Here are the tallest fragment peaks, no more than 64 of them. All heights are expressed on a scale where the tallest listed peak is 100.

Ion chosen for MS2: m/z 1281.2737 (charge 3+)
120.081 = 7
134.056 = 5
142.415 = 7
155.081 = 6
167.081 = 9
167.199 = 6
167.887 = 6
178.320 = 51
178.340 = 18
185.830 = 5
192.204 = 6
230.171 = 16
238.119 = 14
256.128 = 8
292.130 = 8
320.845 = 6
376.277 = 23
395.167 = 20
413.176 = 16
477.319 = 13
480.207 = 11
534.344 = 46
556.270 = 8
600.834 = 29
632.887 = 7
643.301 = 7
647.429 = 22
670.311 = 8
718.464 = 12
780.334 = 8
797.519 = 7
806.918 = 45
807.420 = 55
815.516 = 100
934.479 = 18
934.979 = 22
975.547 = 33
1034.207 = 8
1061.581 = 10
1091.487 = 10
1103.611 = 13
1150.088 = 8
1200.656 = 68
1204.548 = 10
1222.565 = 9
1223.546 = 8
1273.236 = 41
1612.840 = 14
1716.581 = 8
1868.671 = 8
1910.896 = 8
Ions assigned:
- 376.277: y1
- 477.319: y2
- 534.344: y3
- 647.429: y4
- 718.464: y5
- 815.516: y6
- 975.547: y7
- 1103.611: y9
- 1200.656: y10
- 600.834: y10(2+)
- 1612.840: y16
- 806.918: y16(2+)
- 934.479: y19(2+)
- 1222.565: b12
- 480.207: b5-H2O
- 1204.548: b12-H2O
- 155.081: int. PG
- 238.119: int. PSA-H2O
- 256.128: int. PSA
- 292.130: int. SFG
- 413.176: int. PGGGGS
- 556.270: int. PSAATQ
- 120.081: immonium F
- 230.171: tag ion
- 807.420: y16(2+) iso1
- 934.979: y19(2+) iso1
Peptide call: (ac)-AEPSAATQSHSISSSSFGAEPSAPGGGGSPGAC(cam)PALGTK(tmt)
Probability: 0.90
Chemical formula: C158[13C]4H254N45[15N]O60S | Precursor mass error: -1.8 ppm | Intensity explained: 69% | Cleavages seen: 12 of 38 | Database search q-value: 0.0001 | Protein match: Reticulon-3 (RTN3, O95197) | Neutral mass: 3840.799 Da | Residues the ladder does not order: A1-I12, S13-E20, P21-A23, P24-S29, G31-A32

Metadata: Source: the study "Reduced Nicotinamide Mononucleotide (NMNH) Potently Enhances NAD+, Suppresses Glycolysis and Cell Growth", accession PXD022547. Sample species: Homo sapiens. Sample conditions: material: cultured cells. The protease here was trypsin. Which instrument and fragmentation? Orbitrap Fusion Lumos and HCD.